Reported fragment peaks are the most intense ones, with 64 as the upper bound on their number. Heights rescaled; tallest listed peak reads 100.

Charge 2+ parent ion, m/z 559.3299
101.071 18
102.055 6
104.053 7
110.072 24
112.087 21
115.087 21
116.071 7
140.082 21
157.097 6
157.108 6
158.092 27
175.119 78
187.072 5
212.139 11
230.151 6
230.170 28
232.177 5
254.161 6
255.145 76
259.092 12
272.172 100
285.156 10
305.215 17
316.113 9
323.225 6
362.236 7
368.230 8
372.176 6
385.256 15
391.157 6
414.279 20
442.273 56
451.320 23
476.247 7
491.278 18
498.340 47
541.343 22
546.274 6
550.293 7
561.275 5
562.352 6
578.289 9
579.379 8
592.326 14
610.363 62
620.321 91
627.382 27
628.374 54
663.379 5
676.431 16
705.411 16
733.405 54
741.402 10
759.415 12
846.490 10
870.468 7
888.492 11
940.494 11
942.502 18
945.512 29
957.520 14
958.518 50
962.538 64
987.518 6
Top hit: [TMTpro]-GEELLPR
Probability: 85%
Other possibilities: [TMTpro]-GEEIIPR [15%]
Modifications: a TMTpro tag on the N-terminus | Molecular formula: C43[13C]7H85N11[15N]2O15 | Calculated monoisotopic mass: 1116.6464 Da | Cleavages seen: 6 of 6 | Residues the ladder does not order: none
Marked peaks under the best match: 175.119 y1 +R | 272.172 y2 +P | 385.256 y3 +L | 498.340 y4 +L | 627.382 y5 +E | 362.236 b1 +[TMTpro]-G | 491.278 b2 +E | 620.321 b3 +E | 733.405 b4 +L | 846.490 b5 +L | 157.108 y1-H2O | 158.092 y1-NH3 | 254.161 y2-H2O | 255.145 y2-NH3 | 368.230 y3-NH3 | 592.326 a3 | 705.411 a4 | 259.092 internal EE | 372.176 internal EEL | 102.055 immonium E | 112.087 immonium R-NH3 | 305.215 intact tag

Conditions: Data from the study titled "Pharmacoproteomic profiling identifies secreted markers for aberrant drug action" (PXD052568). Sample: Homo sapiens. Sample details: strain: HepaRG. Protein cleavage by trypsin.